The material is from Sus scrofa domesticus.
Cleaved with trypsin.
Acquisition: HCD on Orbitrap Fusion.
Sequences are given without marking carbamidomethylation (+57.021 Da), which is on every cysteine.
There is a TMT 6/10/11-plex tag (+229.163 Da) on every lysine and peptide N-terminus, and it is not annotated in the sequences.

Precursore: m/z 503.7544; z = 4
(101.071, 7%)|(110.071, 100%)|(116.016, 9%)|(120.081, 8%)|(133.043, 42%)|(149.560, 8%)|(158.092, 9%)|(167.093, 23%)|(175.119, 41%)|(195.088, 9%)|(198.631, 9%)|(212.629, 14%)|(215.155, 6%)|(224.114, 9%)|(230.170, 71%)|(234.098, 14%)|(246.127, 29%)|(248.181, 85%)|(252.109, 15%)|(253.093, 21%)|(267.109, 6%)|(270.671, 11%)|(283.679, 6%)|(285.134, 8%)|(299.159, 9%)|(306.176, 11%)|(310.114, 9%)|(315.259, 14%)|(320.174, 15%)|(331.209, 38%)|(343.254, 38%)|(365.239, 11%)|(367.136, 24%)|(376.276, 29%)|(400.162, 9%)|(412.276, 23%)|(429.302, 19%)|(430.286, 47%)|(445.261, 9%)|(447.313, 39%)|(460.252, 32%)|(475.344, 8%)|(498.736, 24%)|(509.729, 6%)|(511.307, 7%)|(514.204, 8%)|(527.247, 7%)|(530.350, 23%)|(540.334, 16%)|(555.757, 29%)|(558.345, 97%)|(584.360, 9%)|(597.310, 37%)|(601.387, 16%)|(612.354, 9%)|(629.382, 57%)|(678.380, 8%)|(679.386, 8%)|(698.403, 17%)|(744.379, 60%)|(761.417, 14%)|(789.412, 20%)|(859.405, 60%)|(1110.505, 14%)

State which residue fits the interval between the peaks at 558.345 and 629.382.
The step is 71.037; alanine (A) has residue mass 71.037 and matches it.

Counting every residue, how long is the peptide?
Length: 16 residues.

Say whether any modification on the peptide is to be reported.
No, none.

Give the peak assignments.
* 175.119 = y1 +R
* 331.209 = y3 +GV
* 460.252 = y4 +E
* 597.310 = y5 +H
* 299.159 = y5++
* 744.379 = y6 +F
* 859.405 = y7 +D
* 498.736 = y8++ +H
* 527.247 = y9++ +G
* 1110.505 = y10 +G
* 555.757 = y10++
* 343.254 = b1 +L
* 430.286 = b2 +S
* 558.345 = b3 +Q
* 629.382 = b4 +A
* 789.412 = b5 +C
* 158.092 = y1-NH3
* 412.276 = b2-H2O
* 540.334 = b3-H2O
* 612.354 = b4-NH3
* 315.259 = a1
* 530.350 = a3
* 601.387 = a4
* 761.417 = a5
* 167.093 = int GH-CO
* 195.088 = int GH
* 252.109 = int GGH
* 253.093 = int HD
* 267.109 = int HE
* 285.134 = int FH
* 310.114 = int GHD
* 367.136 = int GGHD
* 400.162 = int HDF
* 101.071 = Q immonium
* 110.071 = H immonium
* 120.081 = F immonium
* 133.043 = C(cam) immonium
* 230.170 = cleaved tag

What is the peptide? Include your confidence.
LSQACIGGHDFHEGVR, probability 99%

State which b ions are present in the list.
b1, b2, b3, b4 and b5.

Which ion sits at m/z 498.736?
m/z 498.736 is due to y8++, that is, the last 8 residues (HDFHEGVR), charge 2+.

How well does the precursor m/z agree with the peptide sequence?
The mass error is -0.6 ppm, as the calculated m/z is 503.7547.